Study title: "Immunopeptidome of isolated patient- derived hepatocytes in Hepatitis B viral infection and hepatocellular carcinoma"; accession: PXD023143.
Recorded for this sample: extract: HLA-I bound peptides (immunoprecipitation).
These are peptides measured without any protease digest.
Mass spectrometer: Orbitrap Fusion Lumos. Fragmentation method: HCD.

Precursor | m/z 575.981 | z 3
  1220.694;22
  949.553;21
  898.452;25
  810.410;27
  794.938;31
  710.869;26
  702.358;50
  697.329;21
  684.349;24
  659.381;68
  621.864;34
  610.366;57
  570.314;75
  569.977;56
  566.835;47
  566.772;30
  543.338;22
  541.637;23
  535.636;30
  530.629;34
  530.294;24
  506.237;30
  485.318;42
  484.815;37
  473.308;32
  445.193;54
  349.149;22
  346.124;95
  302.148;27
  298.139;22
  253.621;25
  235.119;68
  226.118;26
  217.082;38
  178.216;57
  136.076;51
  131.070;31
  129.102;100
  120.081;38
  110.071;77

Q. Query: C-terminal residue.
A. Glycine (G).

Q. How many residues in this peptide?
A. The peptide is 17 residues long.

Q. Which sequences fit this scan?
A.
- HPSSPPVVDTVHGKVLG (confidence 99%)

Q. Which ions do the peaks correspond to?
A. 110.071 immonium H | 570.314 p-18^3 13C | 235.119 b2 | 659.381 y13^2 | 610.366 y6 | 569.977 p-18^3 | 702.358 b7 | 217.082 int DT | 530.629 y16^3 13C | 473.308 y5 | 794.938 y16^2 | 506.237 b5 | 302.148 b6^2 | 710.869 b14-18^2 | 253.621 b5^2 | 684.349 b7-18 | 530.294 y16^3 | 1220.694 y12